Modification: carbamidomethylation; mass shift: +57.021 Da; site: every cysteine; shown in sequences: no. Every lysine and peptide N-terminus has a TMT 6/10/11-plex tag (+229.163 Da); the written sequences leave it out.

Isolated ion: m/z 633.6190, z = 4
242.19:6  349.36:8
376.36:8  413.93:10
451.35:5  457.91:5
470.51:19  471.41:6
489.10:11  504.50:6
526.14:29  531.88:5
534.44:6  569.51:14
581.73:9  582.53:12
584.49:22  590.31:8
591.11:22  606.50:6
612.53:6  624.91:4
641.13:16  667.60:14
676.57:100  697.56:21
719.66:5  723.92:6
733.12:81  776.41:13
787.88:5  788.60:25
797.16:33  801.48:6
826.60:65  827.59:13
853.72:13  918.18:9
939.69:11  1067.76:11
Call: IQLLELQLATQHICHQK
Confidence in the match: confident
Close rivals: nothing close
Mods: only the fixed ones
Elemental formula: C107[13C]8H193N29[15N]2O30S
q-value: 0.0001
Organism: Homo sapiens
Measured neutral mass: 2530.447 Da
Order taken from the database: I1-Q2, Q11-H12, C14-H15
Interpreted peaks: 349.36: b4++ | 376.36: y1+ | 413.93: b5++ | 451.35: y9+++ | 457.91: y5++ | 470.51: b6++ | 471.41: b2+ | 489.10: y10+++ | 504.50: y2+ | 531.88: y11+++ | 534.44: b7++ | 569.51: y12+++ | 584.49: b3+ | 590.31: y7++ | 591.11: b8++ | 612.53: y13+++ | 641.13: y8++ | 667.60: y9-H2O++ | 676.57: y9++ | 697.56: b4+ | 733.12: y10++ | 797.16: y11++ | 801.48: y4+ | 826.60: b5+ | 827.59: b5+ iso1 | 853.72: y12++ | 918.18: y13++ | 939.69: b6+ | 1067.76: b7+

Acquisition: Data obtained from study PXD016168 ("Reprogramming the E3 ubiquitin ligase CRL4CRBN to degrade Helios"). Sample origin: Homo sapiens. Protein digestion was performed with trypsin. The instrument in this experiment was Orbitrap Fusion Lumos; ions were fragmented by CID. Expect fragment mass errors of up to 0.5 m/z.